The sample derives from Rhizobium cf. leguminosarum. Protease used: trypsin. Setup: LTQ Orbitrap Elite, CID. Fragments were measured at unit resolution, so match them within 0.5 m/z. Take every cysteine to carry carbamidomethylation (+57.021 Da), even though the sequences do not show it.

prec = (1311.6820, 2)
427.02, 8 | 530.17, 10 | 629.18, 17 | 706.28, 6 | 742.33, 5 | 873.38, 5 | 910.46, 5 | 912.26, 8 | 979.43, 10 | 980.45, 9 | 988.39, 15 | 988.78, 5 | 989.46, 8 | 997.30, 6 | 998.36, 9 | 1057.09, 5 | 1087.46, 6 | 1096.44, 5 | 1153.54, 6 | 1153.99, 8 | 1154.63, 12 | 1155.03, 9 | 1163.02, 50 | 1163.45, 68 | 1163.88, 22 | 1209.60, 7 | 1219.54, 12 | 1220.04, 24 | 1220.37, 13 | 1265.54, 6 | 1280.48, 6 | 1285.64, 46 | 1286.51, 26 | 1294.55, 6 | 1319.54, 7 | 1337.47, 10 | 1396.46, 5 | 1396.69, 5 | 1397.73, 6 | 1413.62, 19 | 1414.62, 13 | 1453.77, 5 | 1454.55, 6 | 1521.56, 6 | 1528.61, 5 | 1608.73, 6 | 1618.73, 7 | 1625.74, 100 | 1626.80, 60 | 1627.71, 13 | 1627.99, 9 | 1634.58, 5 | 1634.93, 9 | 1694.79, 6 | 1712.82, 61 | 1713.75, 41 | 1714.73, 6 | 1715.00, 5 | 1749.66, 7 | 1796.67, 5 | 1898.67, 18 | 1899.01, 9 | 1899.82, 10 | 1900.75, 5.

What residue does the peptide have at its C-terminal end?
Arginine, written R.

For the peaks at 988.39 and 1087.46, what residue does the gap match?
The difference is 99.07, which corresponds to valine (V), residue mass 99.07.

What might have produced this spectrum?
{"ALLPTLDWSPDQPTVDMIVGLNAR": "99%"}

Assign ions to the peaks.
530.17 [y5], 629.18 [y6 +V], 742.33 [y7 +I], 873.38 [y8 +M], 988.39 [y9 +D], 1087.46 [y10 +V], 1285.64 [y12 +PT], 1413.62 [y13 +Q], 1528.61 [y14 +D], 1625.74 [y15 +P], 1712.82 [y16 +S], 1898.67 [y17 +W], 1163.45 [y21(2+)], 1220.04 [y22(2+) +L], 910.46 [b8], 997.30 [b9 +S], 1209.60 [b11 +PD], 1337.47 [b12 +Q], 1634.93 [b15 +PTV], 1749.66 [b16 +D], 1396.46 [y13-NH3], 1608.73 [y15-NH3], 1694.79 [y16-H2O], 998.36 [y18-H2O(2+)], 1153.99 [y21-H2O(2+)], 706.28 [b7-H2O], 979.43 [b9-H2O], 1319.54 [b12-H2O], 1286.51 [y12 13C], 1414.62 [y13 13C], 1626.80 [y15 13C], 1713.75 [y16 13C]

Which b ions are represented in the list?
b8, b9, b11, b12, b15 and b16.

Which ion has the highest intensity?
Identity of m/z 1625.74: y15 - the last 15 residues (PDQPTVDMIVGLNAR), charge 1+.

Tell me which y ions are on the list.
y5, y6, y7, y8, y9, y10, y12, y13, y14, y15, y16, y17, y21 and y22.